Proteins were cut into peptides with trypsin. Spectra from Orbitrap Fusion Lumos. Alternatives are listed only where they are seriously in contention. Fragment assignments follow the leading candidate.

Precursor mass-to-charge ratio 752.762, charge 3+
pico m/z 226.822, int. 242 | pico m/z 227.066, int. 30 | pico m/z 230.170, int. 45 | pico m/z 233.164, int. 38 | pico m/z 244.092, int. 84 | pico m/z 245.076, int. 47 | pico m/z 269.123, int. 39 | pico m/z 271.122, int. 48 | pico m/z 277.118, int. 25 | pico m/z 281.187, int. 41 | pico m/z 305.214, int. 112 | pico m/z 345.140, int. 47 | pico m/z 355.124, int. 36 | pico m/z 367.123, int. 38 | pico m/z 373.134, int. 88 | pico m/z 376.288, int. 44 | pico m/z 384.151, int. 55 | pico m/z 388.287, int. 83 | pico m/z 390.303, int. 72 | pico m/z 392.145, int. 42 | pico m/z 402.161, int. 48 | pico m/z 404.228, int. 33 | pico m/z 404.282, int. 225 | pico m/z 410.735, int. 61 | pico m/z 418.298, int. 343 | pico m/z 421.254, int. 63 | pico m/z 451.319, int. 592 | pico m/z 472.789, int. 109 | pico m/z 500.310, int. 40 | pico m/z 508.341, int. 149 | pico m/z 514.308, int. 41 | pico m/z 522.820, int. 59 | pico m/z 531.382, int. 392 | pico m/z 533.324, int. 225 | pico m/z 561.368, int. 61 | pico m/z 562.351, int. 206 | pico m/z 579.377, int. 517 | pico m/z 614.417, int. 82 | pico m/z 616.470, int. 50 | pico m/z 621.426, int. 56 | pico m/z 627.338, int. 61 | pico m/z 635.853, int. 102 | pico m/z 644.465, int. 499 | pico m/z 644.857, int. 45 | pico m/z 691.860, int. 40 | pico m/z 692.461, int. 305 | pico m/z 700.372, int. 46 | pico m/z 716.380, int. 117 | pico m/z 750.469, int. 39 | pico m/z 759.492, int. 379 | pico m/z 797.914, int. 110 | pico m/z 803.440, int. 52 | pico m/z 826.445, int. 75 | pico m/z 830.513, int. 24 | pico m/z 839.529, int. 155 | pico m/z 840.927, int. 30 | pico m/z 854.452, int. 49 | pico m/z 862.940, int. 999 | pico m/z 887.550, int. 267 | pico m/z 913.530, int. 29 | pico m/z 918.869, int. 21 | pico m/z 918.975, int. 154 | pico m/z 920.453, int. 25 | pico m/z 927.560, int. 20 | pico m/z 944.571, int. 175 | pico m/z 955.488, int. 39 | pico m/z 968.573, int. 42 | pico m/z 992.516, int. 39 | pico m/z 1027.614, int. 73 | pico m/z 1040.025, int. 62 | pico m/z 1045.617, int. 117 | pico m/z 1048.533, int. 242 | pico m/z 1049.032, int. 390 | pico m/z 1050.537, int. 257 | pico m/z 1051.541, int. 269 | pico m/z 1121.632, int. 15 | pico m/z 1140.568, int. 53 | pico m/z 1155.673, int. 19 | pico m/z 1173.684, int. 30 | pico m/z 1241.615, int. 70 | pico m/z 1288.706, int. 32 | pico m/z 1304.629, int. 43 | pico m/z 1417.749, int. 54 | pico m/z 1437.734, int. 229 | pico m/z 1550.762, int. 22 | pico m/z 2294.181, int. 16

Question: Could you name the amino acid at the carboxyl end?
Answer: K (lysine).

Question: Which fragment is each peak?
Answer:
451.319: y1
579.377: y2
644.465: b3
531.382: b2
759.492: b4
418.298: b1
692.461: y3
887.550: b5
562.351: y2-NH3
944.571: b6
839.529: y4
1045.617: b7
305.214: tag ion
373.134: internal QDE
244.092: internal DQ
1027.614: b7-H2O
390.303: a1
561.368: y2-H2O
1417.749: b10
616.470: a3
854.452: y12-H2O^2+
402.161: internal DQGT
345.140: internal TQD
245.076: internal DE
968.573: y5
392.145: internal DEF
355.124: internal QDE-H2O
1288.706: b9
227.066: internal DE-H2O
1173.684: b8
277.118: internal EF
1155.673: b8-H2O

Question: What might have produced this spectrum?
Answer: (+304.21)-ILIDQGTQDEFLQK(+304.21)
Reliability: 99%
Likely co-fragmented peptide: (+304.21)-IDMRPVTNAEYLEFVR/3 at m/z 753.07, with y3 421.254, b2 533.324, y6 826.445, y7 955.488, y9 1140.568, y10 1241.615, y12 1437.734